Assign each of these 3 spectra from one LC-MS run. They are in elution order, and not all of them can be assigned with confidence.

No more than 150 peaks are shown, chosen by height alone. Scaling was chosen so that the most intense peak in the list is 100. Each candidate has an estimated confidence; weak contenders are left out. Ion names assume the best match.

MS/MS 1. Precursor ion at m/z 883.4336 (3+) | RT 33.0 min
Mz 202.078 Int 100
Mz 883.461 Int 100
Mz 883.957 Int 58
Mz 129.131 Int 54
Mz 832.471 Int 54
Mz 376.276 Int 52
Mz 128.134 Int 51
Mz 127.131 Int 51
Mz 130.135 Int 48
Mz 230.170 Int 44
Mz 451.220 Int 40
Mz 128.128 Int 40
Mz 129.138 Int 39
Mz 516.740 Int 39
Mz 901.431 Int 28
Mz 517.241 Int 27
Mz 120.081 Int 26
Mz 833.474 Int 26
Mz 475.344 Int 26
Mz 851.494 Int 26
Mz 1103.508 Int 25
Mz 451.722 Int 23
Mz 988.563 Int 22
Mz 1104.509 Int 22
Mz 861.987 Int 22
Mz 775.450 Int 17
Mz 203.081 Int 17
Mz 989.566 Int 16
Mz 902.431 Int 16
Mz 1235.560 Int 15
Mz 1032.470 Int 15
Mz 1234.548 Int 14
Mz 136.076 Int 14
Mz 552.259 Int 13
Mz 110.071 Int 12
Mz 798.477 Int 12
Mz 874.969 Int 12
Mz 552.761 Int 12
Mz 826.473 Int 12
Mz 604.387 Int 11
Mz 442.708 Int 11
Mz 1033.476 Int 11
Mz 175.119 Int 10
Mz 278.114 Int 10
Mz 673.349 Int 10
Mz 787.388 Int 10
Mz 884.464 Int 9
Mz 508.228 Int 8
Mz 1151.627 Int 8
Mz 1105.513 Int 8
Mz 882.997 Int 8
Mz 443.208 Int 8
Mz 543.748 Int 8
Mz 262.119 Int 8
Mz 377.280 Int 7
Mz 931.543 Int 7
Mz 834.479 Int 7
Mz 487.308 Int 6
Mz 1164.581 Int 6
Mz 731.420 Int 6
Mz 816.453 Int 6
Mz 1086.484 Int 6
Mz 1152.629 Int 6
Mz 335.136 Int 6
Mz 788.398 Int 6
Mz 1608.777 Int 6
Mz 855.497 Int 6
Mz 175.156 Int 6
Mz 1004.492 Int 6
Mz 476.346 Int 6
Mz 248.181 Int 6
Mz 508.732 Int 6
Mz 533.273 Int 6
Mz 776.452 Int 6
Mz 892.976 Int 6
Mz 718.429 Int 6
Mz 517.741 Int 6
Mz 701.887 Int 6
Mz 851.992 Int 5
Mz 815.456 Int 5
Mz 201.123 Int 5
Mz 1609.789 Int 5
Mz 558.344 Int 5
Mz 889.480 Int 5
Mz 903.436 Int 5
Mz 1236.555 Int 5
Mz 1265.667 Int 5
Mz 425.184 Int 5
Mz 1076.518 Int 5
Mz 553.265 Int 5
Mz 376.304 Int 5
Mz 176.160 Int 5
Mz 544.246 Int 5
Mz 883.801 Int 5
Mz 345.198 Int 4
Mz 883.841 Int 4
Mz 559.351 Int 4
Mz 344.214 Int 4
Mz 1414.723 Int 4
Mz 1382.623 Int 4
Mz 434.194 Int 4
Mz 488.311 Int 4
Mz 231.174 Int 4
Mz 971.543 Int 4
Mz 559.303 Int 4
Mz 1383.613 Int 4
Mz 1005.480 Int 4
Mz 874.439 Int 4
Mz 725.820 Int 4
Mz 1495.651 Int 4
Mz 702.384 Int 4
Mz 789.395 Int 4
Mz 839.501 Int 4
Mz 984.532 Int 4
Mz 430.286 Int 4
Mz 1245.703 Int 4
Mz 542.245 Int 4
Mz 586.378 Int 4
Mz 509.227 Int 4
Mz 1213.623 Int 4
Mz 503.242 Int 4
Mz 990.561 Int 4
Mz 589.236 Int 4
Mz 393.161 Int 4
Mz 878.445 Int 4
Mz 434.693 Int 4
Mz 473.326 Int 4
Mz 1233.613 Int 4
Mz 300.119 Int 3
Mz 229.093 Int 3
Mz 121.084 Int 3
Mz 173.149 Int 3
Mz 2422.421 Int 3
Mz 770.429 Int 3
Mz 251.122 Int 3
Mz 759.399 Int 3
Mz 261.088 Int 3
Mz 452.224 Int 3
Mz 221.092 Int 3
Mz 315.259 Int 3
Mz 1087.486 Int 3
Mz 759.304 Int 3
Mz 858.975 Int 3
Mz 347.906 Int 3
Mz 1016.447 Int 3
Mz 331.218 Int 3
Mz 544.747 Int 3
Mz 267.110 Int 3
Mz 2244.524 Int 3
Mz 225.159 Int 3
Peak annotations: y1 (376.28), y2 (475.34), y3 (604.39), y4 (718.43), y5 (775.45), y6 (832.47), y7 (931.54), y8 (988.56), y9 (1151.63), y10 (1265.67), b3 (559.30), b4 (673.35), b5 (787.39), b6 (901.43), b7 (1032.47), b8 (1103.51), b9 (1234.55), b11 (1495.65), y3-H2O (586.38), y8-NH3 (971.54), b8-NH3 (1086.48), a5 (759.40), internal GGN (229.09), internal NYG (335.14), internal MFN (393.16), internal FNY (425.18), immonium F (120.08), immonium Y (136.08), whole tag (230.17), reporter (127.13), reporter (128.13), reporter (128.13), reporter (129.13), reporter (129.14), reporter (130.14), immonium F isotope (121.08), whole tag isotope (231.17), y1 isotope (377.28), y2 isotope (476.35), y5 isotope (776.45), b5 isotope (788.40), b5 2nd isotope (789.40), y6 isotope (833.47), y6 2nd isotope (834.48), b6 isotope (902.43), b6 2nd isotope (903.44), y8 isotope (989.57), y8 2nd isotope (990.56), b7 isotope (1033.48), b8-NH3 isotope (1087.49), b8 isotope (1104.51), b8 2nd isotope (1105.51), y9 isotope (1152.63), b9 isotope (1235.56), b9 2nd isotope (1236.56)
Candidate sequences:
1. [TMT6plex]-SQNNNNMAMFNYGVGGNEVK[TMT6plex] selected as M+2 | confident
Protein match: Type VI secretion system contractile sheath small subunit (EU348_16565, A0A411DQP1) | Residues: 33-52 | Stretches of unproven order: S1-N3

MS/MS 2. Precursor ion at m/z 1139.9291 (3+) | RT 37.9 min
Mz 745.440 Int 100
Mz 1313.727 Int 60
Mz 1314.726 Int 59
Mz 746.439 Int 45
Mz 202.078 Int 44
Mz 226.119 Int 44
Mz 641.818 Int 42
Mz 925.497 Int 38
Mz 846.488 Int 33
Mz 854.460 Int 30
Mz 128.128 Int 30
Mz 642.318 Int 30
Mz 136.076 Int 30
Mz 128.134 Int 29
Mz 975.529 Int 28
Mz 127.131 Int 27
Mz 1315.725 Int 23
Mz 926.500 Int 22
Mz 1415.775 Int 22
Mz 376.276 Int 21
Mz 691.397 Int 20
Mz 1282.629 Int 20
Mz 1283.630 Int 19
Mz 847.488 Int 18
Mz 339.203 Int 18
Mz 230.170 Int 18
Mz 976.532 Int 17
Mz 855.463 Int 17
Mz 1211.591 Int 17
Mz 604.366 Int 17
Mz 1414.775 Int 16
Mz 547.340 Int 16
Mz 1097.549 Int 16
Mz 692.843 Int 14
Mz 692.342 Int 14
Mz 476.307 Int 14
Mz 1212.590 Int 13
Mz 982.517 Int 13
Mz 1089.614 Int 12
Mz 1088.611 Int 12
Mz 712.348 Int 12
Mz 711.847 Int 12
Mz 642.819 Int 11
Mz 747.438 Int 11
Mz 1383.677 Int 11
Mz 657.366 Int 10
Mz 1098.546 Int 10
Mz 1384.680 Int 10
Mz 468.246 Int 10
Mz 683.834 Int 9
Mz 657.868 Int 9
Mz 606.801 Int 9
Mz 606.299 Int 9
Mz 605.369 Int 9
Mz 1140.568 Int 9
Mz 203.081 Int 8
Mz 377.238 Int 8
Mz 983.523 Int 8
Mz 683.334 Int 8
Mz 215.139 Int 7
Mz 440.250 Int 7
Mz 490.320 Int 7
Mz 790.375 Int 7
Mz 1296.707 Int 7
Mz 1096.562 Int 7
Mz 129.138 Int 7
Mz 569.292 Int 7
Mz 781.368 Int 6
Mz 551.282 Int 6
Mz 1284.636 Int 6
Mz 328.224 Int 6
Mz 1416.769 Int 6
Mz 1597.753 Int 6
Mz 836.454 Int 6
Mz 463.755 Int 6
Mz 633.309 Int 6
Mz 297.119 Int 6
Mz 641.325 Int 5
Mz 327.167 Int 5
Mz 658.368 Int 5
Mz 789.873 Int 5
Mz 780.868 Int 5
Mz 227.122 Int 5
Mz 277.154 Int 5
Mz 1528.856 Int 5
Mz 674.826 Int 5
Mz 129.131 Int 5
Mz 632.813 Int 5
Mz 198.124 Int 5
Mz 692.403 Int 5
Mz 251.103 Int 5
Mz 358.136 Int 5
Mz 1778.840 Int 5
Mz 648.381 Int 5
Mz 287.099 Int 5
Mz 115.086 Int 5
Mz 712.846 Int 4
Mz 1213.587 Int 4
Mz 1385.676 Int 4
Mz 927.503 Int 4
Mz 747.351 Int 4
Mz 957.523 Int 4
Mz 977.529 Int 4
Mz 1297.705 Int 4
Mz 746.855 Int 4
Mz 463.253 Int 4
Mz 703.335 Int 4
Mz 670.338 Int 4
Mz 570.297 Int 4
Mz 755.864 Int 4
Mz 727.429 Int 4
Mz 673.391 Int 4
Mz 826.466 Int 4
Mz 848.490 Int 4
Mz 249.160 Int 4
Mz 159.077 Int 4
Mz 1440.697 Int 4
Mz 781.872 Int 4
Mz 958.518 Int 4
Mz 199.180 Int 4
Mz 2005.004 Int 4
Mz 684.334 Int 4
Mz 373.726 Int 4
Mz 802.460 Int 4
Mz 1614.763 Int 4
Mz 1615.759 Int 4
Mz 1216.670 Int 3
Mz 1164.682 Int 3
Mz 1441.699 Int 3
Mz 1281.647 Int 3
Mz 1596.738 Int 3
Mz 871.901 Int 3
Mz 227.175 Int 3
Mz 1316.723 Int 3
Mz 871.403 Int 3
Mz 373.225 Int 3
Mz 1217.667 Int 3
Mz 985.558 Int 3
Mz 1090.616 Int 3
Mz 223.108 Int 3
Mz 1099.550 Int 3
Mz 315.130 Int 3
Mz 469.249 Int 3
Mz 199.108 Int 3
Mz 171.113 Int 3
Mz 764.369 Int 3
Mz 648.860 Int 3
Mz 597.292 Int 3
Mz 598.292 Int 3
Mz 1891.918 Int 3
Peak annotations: y1 (376.28), y2 (490.32), y3 (547.34), y5 (745.44), y5²⁺ (373.23), y6 (846.49), y7 (975.53), y8 (1088.61), y9 (1216.67), y10 (1313.73), y10²⁺ (657.37), y11 (1414.78), b1 (377.24), b2 (476.31), b3 (604.37), b4 (691.40), b5 (854.46), b6 (925.50), b7 (982.52), b8 (1097.55), b9 (1211.59), b10 (1282.63), b11 (1383.68), b12 (1440.70), b14 (1614.76), y5-H2O (727.43), y7-H2O (957.52), y10-NH3 (1296.71), y10-NH3²⁺ (648.86), b4-H2O (673.39), b5-H2O (836.45), b14-H2O (1596.74), a5 (826.47), internal TG (159.08), internal TP-CO (171.11), internal PQ-CO (198.12), internal TP (199.11), internal LI-CO (199.18), internal IT (215.14), internal SY-CO (223.11), internal PQ (226.12), internal LI (227.18), internal YL-CO (249.16), internal SY (251.10), internal YL (277.15), internal GN[Deamidated]N (287.10), internal TPQ (327.17), internal LIT (328.22), internal PQI (339.20), internal AGN[Deamidated]N (358.14), internal ITPQ (440.25), internal PQIE (468.25), internal PQIET (569.29), immonium Y (136.08), whole tag (230.17), reporter (127.13), reporter (128.13), reporter (128.13), reporter (129.13), reporter (129.14), internal PQ isotope (227.12), internal PQIE isotope (469.25), internal PQIET isotope (570.30), b3 isotope (605.37), y10²⁺ isotope (657.87), y10²⁺ 2nd isotope (658.37), b4 isotope (692.40), y5 isotope (746.44), y5 2nd isotope (747.44), y6 isotope (847.49), y6 2nd isotope (848.49), b5 isotope (855.46), b6 isotope (926.50), b6 2nd isotope (927.50), y7-H2O isotope (958.52), y7 isotope (976.53), y7 2nd isotope (977.53), b7 isotope (983.52), y8 isotope (1089.61), y8 2nd isotope (1090.62), b8 isotope (1098.55), b8 2nd isotope (1099.55), b9 isotope (1212.59), b9 2nd isotope (1213.59), y9 isotope (1217.67), b10 isotope (1283.63), b10 2nd isotope (1284.64), y10-NH3 isotope (1297.71), y10 isotope (1314.73), y10 2nd isotope (1315.73), y10 3rd isotope (1316.72), b11 isotope (1384.68), b11 2nd isotope (1385.68), y11 isotope (1415.78), y11 2nd isotope (1416.77), b12 isotope (1441.70), b14-H2O isotope (1597.75), b14 isotope (1615.76)
Candidate sequences:
1. [TMT6plex]-FVQSYAGN[Deamidated]NATGSSYLITPQIETPTGNK[TMT6plex] | likely
2. [TMT6plex]-FVQSYAGNN[Deamidated]ATGSSYLITPQIETPTGNK[TMT6plex] | unlikely
The fragments leave the site open.
Protein match: T9SS type A sorting domain-containing protein (EU348_08875, A0A411DLN2) | Residues: 70-97

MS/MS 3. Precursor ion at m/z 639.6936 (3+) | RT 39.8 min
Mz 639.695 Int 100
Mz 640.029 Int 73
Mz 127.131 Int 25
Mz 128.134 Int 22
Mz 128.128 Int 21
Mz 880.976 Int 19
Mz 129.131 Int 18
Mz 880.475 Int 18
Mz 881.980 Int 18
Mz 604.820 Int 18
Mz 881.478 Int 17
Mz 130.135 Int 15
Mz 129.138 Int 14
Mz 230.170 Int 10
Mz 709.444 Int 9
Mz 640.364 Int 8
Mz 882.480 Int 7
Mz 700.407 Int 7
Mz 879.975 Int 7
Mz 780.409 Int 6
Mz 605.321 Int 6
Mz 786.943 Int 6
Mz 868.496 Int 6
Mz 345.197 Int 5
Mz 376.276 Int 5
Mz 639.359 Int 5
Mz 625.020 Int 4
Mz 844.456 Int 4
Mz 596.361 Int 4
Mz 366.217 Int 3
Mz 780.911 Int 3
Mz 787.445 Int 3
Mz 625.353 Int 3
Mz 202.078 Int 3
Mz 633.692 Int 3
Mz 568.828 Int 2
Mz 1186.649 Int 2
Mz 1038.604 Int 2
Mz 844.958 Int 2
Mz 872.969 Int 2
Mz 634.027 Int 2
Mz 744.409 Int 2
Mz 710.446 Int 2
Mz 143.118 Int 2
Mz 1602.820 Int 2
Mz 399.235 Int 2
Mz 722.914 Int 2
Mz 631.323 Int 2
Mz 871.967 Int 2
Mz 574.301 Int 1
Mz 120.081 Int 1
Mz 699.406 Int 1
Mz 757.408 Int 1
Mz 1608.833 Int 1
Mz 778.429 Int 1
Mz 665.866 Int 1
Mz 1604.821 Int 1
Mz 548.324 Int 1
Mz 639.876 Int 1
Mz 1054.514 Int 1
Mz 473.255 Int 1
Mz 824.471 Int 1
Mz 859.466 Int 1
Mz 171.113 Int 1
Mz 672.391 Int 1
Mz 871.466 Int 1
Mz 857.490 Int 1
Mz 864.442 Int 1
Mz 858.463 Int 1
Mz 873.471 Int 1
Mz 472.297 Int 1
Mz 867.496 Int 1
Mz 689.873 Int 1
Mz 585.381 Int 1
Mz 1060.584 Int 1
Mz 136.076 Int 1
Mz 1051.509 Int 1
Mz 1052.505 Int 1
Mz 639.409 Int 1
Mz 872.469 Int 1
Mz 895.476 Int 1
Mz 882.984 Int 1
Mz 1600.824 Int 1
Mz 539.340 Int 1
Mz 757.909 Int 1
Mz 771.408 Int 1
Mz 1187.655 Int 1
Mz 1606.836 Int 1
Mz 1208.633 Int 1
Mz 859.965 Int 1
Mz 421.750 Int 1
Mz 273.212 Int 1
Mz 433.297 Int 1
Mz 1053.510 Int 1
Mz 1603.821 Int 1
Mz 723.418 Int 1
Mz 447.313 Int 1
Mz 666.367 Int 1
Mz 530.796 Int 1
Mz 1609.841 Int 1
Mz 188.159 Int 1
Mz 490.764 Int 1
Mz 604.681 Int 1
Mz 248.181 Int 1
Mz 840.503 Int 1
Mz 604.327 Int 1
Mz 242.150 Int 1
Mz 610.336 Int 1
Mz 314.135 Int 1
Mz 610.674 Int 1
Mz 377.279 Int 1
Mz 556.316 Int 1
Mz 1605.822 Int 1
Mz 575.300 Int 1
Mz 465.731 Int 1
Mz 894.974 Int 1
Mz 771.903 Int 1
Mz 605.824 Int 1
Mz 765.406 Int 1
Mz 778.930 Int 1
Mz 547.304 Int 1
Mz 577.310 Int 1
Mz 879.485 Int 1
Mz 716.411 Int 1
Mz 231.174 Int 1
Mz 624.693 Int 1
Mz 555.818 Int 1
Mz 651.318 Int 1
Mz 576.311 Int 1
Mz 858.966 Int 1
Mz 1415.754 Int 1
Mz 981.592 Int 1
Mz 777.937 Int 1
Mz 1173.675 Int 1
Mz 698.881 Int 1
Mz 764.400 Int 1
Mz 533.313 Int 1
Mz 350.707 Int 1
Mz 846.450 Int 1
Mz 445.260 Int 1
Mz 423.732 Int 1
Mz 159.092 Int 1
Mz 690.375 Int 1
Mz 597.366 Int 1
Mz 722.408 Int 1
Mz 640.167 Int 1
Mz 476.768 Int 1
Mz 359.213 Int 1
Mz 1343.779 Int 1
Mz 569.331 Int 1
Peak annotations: y1 (376.28), y2 (539.34), y3 (596.36), y4 (709.44), y5 (846.45), y5²⁺ (423.73), y7 (1060.58), y7²⁺ (530.80), y8 (1173.68), y10 (1343.78), y10²⁺ (672.39), y11²⁺ (722.91), y12²⁺ (786.94), b1 (345.20), b2 (473.26), b3 (574.30), b4 (631.32), b5 (744.41), b6 (857.49), b9 (1208.63), y12-H2O²⁺ (777.94), y12-NH3²⁺ (778.43), a2 (445.26), a5 (716.41), precursor-H2O³⁺ (633.69), precursor³⁺ (639.70), immonium Y (136.08), whole tag (230.17), reporter (127.13), reporter (128.13), reporter (128.13), reporter (129.13), reporter (129.14), reporter (130.14), whole tag isotope (231.17), y1 isotope (377.28), b3 isotope (575.30), y3 isotope (597.37), precursor-H2O³⁺ isotope (634.03), precursor³⁺ isotope (640.03), precursor³⁺ 2nd isotope (640.36), y4 isotope (710.45), y11²⁺ isotope (723.42), y12-NH3²⁺ isotope (778.93), y12²⁺ isotope (787.45)
Candidate sequences:
1. [TMT6plex]-DQTGLITLDLGYK[TMT6plex] plus a sodium ion in place of a proton (+21.982 Da), site not determined | probable

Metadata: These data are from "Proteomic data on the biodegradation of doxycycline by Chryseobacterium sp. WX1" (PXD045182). Taxonomy: Chryseobacterium sp. P567. The sample: strain: WX1; material: cells; time: 24 h; medium: doxycycline degradation medium. The digesting enzyme was trypsin. Recorded with HCD fragmentation (instrument: Orbitrap Exploris 480).